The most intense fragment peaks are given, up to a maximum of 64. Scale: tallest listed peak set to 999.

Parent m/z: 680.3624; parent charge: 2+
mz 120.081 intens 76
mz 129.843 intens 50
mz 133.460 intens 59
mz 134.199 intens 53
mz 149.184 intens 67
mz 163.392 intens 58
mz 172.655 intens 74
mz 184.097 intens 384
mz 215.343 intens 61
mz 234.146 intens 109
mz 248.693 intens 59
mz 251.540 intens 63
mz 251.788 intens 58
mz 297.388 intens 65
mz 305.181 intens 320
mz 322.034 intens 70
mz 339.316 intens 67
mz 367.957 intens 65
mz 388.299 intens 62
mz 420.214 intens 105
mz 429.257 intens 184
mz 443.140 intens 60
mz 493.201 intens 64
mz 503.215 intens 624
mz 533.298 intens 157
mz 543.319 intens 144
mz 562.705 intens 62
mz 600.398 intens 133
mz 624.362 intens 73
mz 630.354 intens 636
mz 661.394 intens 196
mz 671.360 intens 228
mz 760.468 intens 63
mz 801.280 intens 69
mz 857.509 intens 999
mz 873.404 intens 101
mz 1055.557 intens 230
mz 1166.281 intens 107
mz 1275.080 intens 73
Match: (pyro)-QYK(succ)PVKIDASK
Certainty: very strong, 99%
Mods: cyclisation to pyroglutamate on the N-terminus and succinylation on K3
Monoisotopic mass: 1358.7082 Da
Explained intensity: 55%
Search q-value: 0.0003
Source protein: ATP synthase subunit d, mitochondrial (ATP7, P30902)
Protein positions: 78-88
Neutral mass: 1358.710 Da
Residues the ladder does not order: Q1-Y2, S10-K11
Identified fragments:
234.146 → y(2)
305.181 → y(3)
420.214 → y(4)
533.298 → y(5)
661.394 → y(6)
760.468 → y(7)
857.509 → y(8)
429.257 → y(8)++
543.319 → y(9)++
503.215 → b(3)
1055.557 → b(8)
671.360 → precursor-H2O++

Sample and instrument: The specimen is from Saccharomyces cerevisiae. Mitoplast proteins acetone-precipitated, reduced, alkylated, trypsin-digested, oxidised with H2O2, C18 SPE; 5% kept for protein background, 95% enriched with anti-succinyllysine antibody resin; LC-MS/MS on LTQ Orbitrap Elite. Sample conditions: material: mitochondria (mitoplasts); genotype: wild type; extract: anti-succinyllysine enrichment. Peptides were generated by digestion with trypsin. For these measurements the instrument was LTQ Orbitrap Elite and fragmentation was done by HCD.